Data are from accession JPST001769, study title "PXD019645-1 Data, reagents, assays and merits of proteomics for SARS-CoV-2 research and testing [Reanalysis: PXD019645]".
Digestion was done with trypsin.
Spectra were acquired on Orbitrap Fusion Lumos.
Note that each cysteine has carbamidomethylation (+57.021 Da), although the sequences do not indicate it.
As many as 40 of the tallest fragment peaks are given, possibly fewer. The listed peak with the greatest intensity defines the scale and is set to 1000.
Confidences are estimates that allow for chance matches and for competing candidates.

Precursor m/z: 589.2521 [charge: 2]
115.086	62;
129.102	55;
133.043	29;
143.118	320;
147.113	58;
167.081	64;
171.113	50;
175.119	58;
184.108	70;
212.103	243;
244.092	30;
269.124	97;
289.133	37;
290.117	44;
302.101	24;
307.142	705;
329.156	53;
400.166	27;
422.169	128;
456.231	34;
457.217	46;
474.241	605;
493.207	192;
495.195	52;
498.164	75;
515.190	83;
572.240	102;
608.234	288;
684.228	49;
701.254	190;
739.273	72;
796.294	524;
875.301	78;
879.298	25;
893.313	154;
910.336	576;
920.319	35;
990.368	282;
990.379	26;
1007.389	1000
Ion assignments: 147.11 y1 +K, 307.14 y2 +C, 422.17 y3 +D, 493.21 y4 +A, 608.23 y5 +D, 739.27 y6 +M, 796.29 y7 +G, 910.34 y8 +N, 1007.39 y9 +P, 171.11 b2 +GL, 129.10 y1-H2O, 289.13 y2-H2O, 290.12 y2-NH3, 893.31 y8-NH3, 990.37 y9-NH3, 495.20 y9-H2O 2+, 143.12 a2, 184.11 int PN-CO, 212.10 int PN, 269.12 int PNG, 400.17 int PNGM, 515.19 int PNGMD, 133.04 imm C(cam)
Candidate: GLPNGMDADCK
Estimated confidence: 99%
Modified residues: only the fixed ones
Theoretical neutral mass: 1176.4903 Da
Precursor error: -0.6 ppm
Backbone bonds with an ion: 9 of 10
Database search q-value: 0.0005